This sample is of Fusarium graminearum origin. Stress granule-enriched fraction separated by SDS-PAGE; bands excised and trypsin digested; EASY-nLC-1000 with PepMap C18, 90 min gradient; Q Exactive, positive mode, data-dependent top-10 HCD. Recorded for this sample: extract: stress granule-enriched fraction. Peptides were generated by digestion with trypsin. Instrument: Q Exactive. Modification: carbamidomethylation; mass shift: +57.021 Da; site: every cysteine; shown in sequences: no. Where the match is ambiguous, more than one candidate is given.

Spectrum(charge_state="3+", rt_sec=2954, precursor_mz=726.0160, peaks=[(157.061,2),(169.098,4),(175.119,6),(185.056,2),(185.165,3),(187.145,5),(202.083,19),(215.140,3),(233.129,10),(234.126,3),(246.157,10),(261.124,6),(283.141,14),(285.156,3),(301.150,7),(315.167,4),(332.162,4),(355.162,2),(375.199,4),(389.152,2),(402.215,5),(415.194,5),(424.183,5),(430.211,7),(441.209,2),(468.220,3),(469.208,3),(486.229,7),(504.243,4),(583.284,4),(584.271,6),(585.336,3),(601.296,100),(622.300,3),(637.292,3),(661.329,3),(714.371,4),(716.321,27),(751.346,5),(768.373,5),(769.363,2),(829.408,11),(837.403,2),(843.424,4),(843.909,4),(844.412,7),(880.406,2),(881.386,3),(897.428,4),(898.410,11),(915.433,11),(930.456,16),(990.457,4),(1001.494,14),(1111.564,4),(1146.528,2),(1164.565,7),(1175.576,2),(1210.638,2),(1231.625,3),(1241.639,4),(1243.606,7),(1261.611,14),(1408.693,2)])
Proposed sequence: SNLGNPANFPYATIDPEEAR, probability 99%
Mass error: +1.3 ppm; Share of listed intensity explained: 82%; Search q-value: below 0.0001; Residues whose order the peaks leave open: S1-N2, G4-N5, A7-N8
Assigned peaks:
601.296,y5
716.321,y6
202.083,b2
930.456,y8
1001.494,y9
283.141,internal-NPA
1261.611,y11
829.408,y7
898.410,b9-NH3
915.433,b9
246.157,y2
233.129,internal-PY-CO
486.229,b5
1164.565,y10
301.150,y5(2+)
1243.606,y11-H2O
430.211,internal-PANF
584.271,y5-NH3
175.119,y1
261.124,internal-PY
187.145,internal-TI-CO
751.346,b8-NH3
768.373,b8
332.162,internal-PYA
375.199,y3
315.167,b3
897.428,b9-H2O
504.243,y4
583.284,b6
169.098,internal-PA
285.156,internal-NLG
622.300,y11-H2O(2+)
469.208,b5-NH3
468.220,b5-H2O
215.140,internal-TI
637.292,b7-NH3
355.162,b4-NH3
185.056,b2-NH3
837.403,y15-NH3(2+)